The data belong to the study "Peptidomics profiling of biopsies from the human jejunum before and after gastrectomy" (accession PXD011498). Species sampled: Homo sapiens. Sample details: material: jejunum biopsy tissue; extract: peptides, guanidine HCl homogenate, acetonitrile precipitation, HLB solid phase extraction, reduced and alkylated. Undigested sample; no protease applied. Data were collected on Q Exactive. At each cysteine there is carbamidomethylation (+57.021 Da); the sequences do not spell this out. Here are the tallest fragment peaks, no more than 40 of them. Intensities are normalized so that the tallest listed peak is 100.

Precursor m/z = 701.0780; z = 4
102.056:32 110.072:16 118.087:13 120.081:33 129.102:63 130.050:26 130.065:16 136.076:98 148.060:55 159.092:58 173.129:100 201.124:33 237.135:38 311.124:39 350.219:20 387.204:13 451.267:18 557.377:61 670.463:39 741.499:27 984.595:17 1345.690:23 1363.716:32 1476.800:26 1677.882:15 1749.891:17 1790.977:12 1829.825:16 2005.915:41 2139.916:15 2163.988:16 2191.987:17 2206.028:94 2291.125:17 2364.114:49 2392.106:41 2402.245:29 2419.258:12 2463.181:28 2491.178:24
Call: SLWFKPEELVDYKSCAHDWVYE (probable, 90%)
Calculated monoisotopic mass: 2800.2843 Da | Bond coverage: 7 of 21 | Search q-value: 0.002 | Taxon: Homo sapiens | Measured neutral mass: 2800.283 Da
Fragment annotation:
- y1 +E, 148.06
- y2 +Y, 311.12
- y17, 2139.92
- b2 +SL, 201.12
- b3 +W, 387.20
- b18, 2206.03
- b19 +W, 2392.11
- b20 +V, 2491.18
- y1-H2O, 130.05
- a2, 173.13
- a19, 2364.11
- a20, 2463.18
- immonium E, 102.06
- immonium H, 110.07
- immonium F, 120.08
- immonium Y, 136.08
- immonium W, 159.09